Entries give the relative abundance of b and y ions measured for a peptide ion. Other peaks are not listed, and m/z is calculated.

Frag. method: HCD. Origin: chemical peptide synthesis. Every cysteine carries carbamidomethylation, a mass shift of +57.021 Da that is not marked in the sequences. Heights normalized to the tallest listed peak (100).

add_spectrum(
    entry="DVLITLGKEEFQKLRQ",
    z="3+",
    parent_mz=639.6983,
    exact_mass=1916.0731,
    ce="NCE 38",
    peak_list={147.076: (3, "y(1)"), 215.103: (100, "b(2)"), 303.178: (17, "y(2)"), 328.187: (45, "b(3)"), 410.245: (4, "y(6)²⁺"), 416.262: (19, "y(3)"), 441.271: (2, "b(4)"), 474.767: (1, "y(7)²⁺"), 539.288: (8, "y(8)²⁺"), 542.318: (3, "b(5)"), 544.357: (25, "y(4)"), 603.336: (19, "y(9)²⁺"), 623.340: (8, "b(11)²⁺"), 631.846: (67, "y(10)²⁺"), 655.403: (4, "b(6)"), 672.415: (19, "y(5)"), 688.388: (37, "y(11)²⁺"), 738.912: (75, "y(12)²⁺"), 795.454: (28, "y(13)²⁺"), 819.484: (29, "y(6)"), 851.996: (21, "y(14)²⁺"), 948.526: (33, "y(7)"), 1077.569: (43, "y(8)"), 1205.664: (8, "y(9)"), 1245.672: (4, "b(11)"), 1262.685: (27, "y(10)"), 1375.769: (6, "y(11)"), 1476.817: (2, "y(12)")}
)

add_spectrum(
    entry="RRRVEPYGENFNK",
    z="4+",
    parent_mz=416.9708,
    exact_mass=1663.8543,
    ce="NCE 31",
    peak_list={147.113: (50, "y(1)"), 233.145: (87, "b(5)³⁺"), 235.159: (3, "b(3)²⁺"), 261.156: (46, "y(2)"), 265.496: (66, "b(6)³⁺"), 284.693: (5, "b(4)²⁺"), 319.851: (21, "b(7)³⁺"), 338.858: (50, "b(8)³⁺"), 349.214: (38, "b(5)²⁺"), 381.872: (77, "b(9)³⁺"), 397.741: (22, "b(6)²⁺"), 408.224: (36, "y(3)"), 419.886: (58, "b(10)³⁺"), 468.909: (6, "b(11)³⁺"), 479.272: (21, "b(7)²⁺"), 484.727: (3, "y(8)²⁺"), 506.924: (7, "b(12)³⁺"), 507.783: (100, "b(8)²⁺"), 522.267: (46, "y(4)"), 572.305: (84, "b(9)²⁺"), 629.326: (78, "b(10)²⁺"), 651.310: (8, "y(5)"), 702.860: (5, "b(11)²⁺"), 708.331: (22, "y(6)"), 871.394: (4, "y(7)"), 968.447: (3, "y(8)")}
)

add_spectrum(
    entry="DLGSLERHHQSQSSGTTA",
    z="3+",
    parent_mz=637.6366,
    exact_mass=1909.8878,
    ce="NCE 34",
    peak_list={191.103: (100, "y(2)"), 229.118: (28, "b(2)"), 286.140: (9, "b(3)"), 373.172: (6, "b(4)"), 486.256: (3, "b(5)"), 502.226: (2, "y(10)²⁺"), 523.262: (16, "b(9)²⁺"), 587.292: (42, "b(10)²⁺"), 615.298: (10, "b(6)"), 630.808: (25, "b(11)²⁺"), 694.837: (38, "b(12)²⁺"), 738.353: (43, "b(13)²⁺"), 771.400: (13, "b(7)"), 781.869: (16, "b(14)²⁺"), 810.380: (49, "b(15)²⁺"), 841.896: (6, "y(16)²⁺"), 860.904: (13, "b(16)²⁺"), 908.458: (24, "b(8)"), 1045.517: (18, "b(9)"), 1173.576: (8, "b(10)")}
)

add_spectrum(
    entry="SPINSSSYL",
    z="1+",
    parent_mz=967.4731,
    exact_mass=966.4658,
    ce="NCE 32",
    peak_list={185.092: (47, "b(2)"), 295.165: (16, "y(2)"), 298.176: (57, "b(3)"), 382.197: (5, "y(3)"), 412.219: (100, "b(4)"), 499.251: (48, "b(5)"), 586.283: (16, "b(6)"), 670.304: (6, "y(6)"), 673.315: (9, "b(7)"), 880.441: (5, "y(8)")}
)